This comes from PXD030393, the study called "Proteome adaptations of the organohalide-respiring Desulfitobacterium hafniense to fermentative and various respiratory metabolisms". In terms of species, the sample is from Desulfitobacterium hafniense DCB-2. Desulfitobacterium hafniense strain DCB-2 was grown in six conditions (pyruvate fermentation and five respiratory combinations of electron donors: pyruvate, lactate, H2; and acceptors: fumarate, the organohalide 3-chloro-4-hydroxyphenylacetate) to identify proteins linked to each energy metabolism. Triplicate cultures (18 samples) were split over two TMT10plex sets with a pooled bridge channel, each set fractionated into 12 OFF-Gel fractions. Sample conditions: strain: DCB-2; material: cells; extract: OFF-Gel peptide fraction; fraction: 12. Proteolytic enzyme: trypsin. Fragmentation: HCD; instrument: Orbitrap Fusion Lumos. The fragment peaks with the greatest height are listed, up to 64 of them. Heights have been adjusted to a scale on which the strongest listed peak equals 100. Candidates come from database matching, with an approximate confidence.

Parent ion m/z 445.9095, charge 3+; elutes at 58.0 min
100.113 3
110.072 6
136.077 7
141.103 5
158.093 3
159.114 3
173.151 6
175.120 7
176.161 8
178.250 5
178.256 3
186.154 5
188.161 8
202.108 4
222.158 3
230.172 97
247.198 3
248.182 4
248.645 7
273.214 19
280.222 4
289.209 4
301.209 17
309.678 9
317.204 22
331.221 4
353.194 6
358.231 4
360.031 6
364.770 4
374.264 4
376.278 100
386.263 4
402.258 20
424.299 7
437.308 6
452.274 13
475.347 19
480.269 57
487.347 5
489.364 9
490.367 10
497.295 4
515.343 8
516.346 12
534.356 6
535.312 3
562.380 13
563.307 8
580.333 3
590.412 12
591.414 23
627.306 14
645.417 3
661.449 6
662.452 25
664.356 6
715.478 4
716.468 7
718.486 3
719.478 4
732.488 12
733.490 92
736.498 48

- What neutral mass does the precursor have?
  Applying (m/z − 1.00728) × 3 yields 1334.707 Da.

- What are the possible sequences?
  (tmt)-SYM(ox)M(ox)SVK(tmt) (confidence 99%)

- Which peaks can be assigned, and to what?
  136.077 -> imm(Y) | 230.172 -> tag ion | 289.209 -> a1 | 317.204 -> b1 | 376.278 -> y1 | 452.274 -> a2 | 475.347 -> y2 | 480.269 -> b2 | 562.380 -> y3 | 563.307 -> b3-CH4SO | 627.306 -> b3 | 645.417 -> y4-CH4SO